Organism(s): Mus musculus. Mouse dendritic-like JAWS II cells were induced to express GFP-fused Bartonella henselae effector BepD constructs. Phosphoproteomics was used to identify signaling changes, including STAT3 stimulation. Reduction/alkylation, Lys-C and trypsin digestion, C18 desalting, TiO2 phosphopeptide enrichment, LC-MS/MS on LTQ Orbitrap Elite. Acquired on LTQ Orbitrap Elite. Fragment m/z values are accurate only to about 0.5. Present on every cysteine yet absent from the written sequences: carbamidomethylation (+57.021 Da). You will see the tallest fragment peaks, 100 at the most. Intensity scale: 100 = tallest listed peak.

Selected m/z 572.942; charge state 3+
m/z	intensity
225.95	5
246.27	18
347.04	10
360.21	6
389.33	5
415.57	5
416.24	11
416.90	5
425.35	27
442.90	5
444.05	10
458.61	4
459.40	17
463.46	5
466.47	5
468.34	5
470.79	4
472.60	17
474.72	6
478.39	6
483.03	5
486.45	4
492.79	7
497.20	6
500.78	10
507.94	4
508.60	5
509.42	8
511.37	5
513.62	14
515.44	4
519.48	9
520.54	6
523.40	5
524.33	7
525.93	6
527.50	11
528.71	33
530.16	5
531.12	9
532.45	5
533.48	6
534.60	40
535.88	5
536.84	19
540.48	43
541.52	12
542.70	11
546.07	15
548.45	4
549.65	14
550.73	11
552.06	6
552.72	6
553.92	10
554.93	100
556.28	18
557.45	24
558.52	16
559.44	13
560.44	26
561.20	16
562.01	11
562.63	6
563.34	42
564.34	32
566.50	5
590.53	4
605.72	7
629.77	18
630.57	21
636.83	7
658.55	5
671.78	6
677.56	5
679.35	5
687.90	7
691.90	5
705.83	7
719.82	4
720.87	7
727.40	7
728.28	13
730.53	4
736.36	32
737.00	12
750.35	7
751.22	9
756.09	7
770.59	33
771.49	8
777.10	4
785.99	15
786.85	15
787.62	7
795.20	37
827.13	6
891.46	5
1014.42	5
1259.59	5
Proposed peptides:
1) KCAVPHSS(ph)PNLAEVK [80%]
2) KCAVPHS(ph)SPNLAEVK [15%]
The doubt is over which residue is modified.
Protein: Protein deacetylase HDAC6 (Hdac6, Q9Z2V5)
Position in protein: 36-50
Neutral mass: 1715.804 Da
Peak identities (best match):
246.27 y2
360.21 b3
425.35 b8-H3PO4++
459.40 b4
531.12 b10-H3PO4++
532.45 y10-H3PO4++
540.48 p-H3PO4+++
556.28 b5
629.77 y11++
736.36 b13++
770.59 y7
771.49 y7 M+1
785.99 b14++ or y14-H2O++
795.20 y14++